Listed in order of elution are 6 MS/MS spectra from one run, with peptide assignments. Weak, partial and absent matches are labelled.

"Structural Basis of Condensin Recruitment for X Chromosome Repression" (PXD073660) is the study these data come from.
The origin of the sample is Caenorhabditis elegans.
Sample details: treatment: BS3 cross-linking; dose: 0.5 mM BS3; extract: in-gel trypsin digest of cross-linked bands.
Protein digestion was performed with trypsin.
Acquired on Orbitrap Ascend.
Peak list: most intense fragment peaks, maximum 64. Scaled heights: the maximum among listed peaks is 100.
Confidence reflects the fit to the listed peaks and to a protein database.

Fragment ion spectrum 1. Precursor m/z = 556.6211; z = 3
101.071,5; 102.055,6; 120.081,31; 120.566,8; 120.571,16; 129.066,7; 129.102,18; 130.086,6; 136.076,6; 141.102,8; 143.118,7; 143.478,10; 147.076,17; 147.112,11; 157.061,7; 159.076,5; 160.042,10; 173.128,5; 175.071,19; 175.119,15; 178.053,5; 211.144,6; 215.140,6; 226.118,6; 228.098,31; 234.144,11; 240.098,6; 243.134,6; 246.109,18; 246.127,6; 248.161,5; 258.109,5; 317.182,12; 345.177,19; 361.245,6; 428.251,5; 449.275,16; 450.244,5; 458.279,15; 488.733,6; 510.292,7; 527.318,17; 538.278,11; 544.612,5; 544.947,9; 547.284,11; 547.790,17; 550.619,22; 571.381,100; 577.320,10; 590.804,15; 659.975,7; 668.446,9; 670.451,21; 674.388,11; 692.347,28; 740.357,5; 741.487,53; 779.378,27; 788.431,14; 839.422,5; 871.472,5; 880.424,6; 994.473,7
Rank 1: KLE[Carbamidomethyl]VFNTSDTLESK
Posterior probability: 40%
Other candidates: K[Carbamidomethyl]LEVFNTSDTLESK (20%); [Carbamidomethyl]-KLEVFNTSDTLESK (15%)
The doubt is over which residue is modified.
Fragment matches (first sequence):
- 102.06: imm. E
- 120.08: imm. F
- 129.10: y1-H2O
- 130.09: y1-NH3
- 147.11: y1
- 234.14: y2
- 345.18: y3-H2O
- 428.25: b3
- 488.73: y9-H2O²⁺
- 510.29: b4-NH3
- 527.32: b4
- 550.62: p-H2O³⁺
- 577.32: y5
- 674.39: b5
- 692.35: y6
- 779.38: y7
- 788.43: b6
- 871.47: b7-H2O
- 880.42: y8
- 994.47: y9

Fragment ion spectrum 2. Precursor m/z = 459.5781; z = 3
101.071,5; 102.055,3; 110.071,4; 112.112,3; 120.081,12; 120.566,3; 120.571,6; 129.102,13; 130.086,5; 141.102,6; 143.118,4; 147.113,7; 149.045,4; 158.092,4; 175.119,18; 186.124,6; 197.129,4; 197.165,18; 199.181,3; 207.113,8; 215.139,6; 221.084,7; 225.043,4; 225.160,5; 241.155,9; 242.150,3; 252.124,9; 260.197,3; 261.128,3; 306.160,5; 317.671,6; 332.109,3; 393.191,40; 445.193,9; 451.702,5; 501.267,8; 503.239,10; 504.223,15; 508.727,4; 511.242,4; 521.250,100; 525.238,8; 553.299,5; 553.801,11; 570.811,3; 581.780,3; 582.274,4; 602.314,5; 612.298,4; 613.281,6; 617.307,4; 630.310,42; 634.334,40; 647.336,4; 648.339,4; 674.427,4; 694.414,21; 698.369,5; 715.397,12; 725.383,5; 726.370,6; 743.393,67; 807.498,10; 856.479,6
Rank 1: KLSD[Carbamidomethyl]ELLQSMR
Posterior probability: 55%
Other candidates: K[Carbamidomethyl]LSDELLQSMR (10%); [Carbamidomethyl]-KLSDELLQSMR (5%)
The doubt is over which residue is modified.
Fragment matches (first sequence):
- 101.07: imm. Q
- 102.06: imm. E
- 158.09: y1-NH3
- 175.12: y1
- 225.16: b2-NH3
- 242.15: int(LQ)
- 252.12: y4-H2O²⁺
- 261.13: y4²⁺
- 306.16: y2
- 317.67: y5²⁺
- 393.19: y3
- 501.27: b4
- 503.24: y4-H2O
- 504.22: y4-NH3
- 521.25: y4
- 602.31: a5
- 612.30: b5-H2O
- 613.28: b5-NH3
- 617.31: y5-NH3
- 630.31: b5
- 634.33: y5
- 715.40: a6
- 725.38: b6-H2O
- 726.37: b6-NH3
- 743.39: b6
- 856.48: b7

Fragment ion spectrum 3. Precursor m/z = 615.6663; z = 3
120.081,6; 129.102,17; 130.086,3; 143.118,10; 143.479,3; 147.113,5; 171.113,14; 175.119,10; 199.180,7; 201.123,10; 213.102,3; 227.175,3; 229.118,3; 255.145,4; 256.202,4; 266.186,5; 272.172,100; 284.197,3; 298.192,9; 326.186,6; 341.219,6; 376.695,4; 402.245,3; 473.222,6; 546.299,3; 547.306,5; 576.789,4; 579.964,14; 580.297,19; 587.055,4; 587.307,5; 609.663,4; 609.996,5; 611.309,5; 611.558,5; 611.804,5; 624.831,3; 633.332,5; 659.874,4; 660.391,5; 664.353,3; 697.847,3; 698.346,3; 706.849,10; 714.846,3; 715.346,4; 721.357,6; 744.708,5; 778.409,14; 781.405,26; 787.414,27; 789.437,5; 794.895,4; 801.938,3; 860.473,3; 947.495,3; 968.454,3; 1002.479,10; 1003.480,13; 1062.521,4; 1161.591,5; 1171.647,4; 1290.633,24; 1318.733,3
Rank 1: [Acetyl]-LKEVDRIFQSSIDPR
Posterior probability: 35%
Fragment matches:
- 120.08: imm. F
- 175.12: y1
- 201.12: int(SI)
- 229.12: int(EV)
- 255.15: y2-NH3
- 256.20: a2
- 266.19: b2-H2O
- 272.17: y2
- 284.20: b2
- 609.66: p-H2O³⁺
- 610.00: p-NH3³⁺
- 664.35: b11-H2O²⁺
- 778.41: b13-H2O²⁺
- 781.41: y13²⁺
- 787.41: b13²⁺
- 1171.65: b9

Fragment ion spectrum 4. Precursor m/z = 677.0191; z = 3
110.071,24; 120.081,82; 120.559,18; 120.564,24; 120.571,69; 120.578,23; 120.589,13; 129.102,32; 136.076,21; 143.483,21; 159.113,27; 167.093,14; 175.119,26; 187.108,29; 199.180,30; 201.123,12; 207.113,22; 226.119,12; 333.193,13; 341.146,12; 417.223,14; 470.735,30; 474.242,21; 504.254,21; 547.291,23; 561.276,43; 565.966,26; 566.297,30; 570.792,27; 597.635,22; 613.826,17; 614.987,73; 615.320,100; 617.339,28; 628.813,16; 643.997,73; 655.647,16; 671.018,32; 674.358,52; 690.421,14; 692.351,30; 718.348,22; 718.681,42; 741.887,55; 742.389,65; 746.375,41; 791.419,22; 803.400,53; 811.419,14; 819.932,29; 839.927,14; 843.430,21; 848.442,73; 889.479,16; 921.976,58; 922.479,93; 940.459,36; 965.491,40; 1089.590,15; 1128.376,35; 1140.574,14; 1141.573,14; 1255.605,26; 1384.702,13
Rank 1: VSFGGVVKDSLHE[Carbamidomethyl]LSGGQR
Posterior probability: 25%
Other candidates: VSFGGVVKDSLH[Carbamidomethyl]ELSGGQR (5%)
The doubt is over which residue is modified.
Fragment matches (first sequence):
- 110.07: imm. H
- 120.08: imm. F
- 159.11: a2
- 175.12: y1
- 187.11: b2
- 201.12: int(SL)
- 417.22: y4
- 470.74: y8²⁺
- 504.25: y5
- 547.29: b6
- 565.97: y16³⁺
- 566.30: y16³⁺ 13C
- 570.79: y10²⁺
- 613.83: b12²⁺
- 614.99: y17³⁺
- 615.32: y17³⁺ 13C
- 617.34: y6
- 644.00: y18³⁺
- 671.02: p-H2O³⁺
- 692.35: y12²⁺
- 741.89: y13²⁺
- 742.39: y13²⁺ 13C
- 791.42: y14²⁺
- 803.40: y7
- 811.42: y15-NH3²⁺
- 819.93: y15²⁺
- 839.93: y16-NH3²⁺
- 848.44: y16²⁺
- 889.48: b9
- 921.98: y17²⁺
- 922.48: y17²⁺ 13C
- 940.46: y8
- 965.49: y18²⁺
- 1089.59: b11
- 1140.57: y10
- 1141.57: y10 13C
- 1255.61: y11

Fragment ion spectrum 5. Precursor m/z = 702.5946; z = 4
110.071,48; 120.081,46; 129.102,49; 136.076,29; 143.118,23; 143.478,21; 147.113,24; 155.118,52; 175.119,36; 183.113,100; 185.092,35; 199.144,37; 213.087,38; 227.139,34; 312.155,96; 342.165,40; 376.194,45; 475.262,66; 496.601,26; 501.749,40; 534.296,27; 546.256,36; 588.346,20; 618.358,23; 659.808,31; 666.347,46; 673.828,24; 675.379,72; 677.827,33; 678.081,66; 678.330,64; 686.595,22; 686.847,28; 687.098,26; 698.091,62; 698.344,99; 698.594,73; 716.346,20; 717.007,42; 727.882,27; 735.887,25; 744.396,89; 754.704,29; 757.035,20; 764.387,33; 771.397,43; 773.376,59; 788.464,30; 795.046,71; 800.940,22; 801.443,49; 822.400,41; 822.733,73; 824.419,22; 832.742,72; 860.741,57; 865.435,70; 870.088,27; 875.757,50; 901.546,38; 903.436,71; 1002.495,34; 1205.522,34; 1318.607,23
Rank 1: [Delta:H(2)C(2)]-VGELNC[Carbamidomethyl]FEYKSPLEIHTIEDM[Oxidation]IK
Posterior probability: 35%
Fragment matches:
- 110.07: imm. H
- 120.08: imm. F
- 129.10: y1-H2O
- 136.08: imm. Y
- 147.11: y1
- 155.12: a2
- 183.11: b2
- 185.09: int(SP)
- 312.16: b3
- 501.75: y8²⁺
- 686.60: p-CH4SO⁴⁺
- 686.85: p-CH4SO⁴⁺ 13C
- 687.10: p-CH4SO⁴⁺ 13C2
- 698.09: p-H2O⁴⁺
- 698.34: p-NH3⁴⁺
- 698.59: p-NH3⁴⁺ 13C
- 727.88: y12²⁺
- 757.04: y18³⁺
- 764.39: y6
- 771.40: y13²⁺
- 773.38: b13-H2O²⁺
- 795.05: y19³⁺
- 832.74: y20³⁺
- 865.44: y7
- 875.76: y21³⁺
- 903.44: b15²⁺
- 1002.50: y8

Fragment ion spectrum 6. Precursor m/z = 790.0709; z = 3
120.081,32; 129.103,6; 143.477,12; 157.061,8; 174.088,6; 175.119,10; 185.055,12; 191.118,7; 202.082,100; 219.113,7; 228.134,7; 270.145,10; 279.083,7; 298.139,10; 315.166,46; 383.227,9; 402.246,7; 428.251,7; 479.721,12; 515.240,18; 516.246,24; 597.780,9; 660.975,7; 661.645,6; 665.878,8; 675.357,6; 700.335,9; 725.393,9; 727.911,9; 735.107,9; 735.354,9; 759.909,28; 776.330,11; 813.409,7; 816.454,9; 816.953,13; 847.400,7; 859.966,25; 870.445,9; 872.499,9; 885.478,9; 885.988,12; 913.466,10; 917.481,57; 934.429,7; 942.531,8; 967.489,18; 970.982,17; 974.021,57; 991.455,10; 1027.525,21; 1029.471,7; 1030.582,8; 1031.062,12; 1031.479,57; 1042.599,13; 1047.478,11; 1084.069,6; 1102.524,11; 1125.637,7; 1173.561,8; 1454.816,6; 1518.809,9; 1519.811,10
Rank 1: SNILDSIC[Carbamidomethyl]FIM[Dioxidation]GINKLDNIR
Posterior probability: 40%
Fragment matches:
- 120.08: imm. F
- 174.09: a2
- 175.12: y1
- 185.06: b2-NH3
- 202.08: b2
- 228.13: int(NI)
- 298.14: b3-NH3
- 315.17: b3
- 402.25: y3
- 428.25: b4
- 813.41: y13²⁺
- 872.50: y7
- 913.47: y15²⁺
- 970.98: y16²⁺
- 1027.53: y17²⁺
- 1042.60: y9
- 1084.07: y18²⁺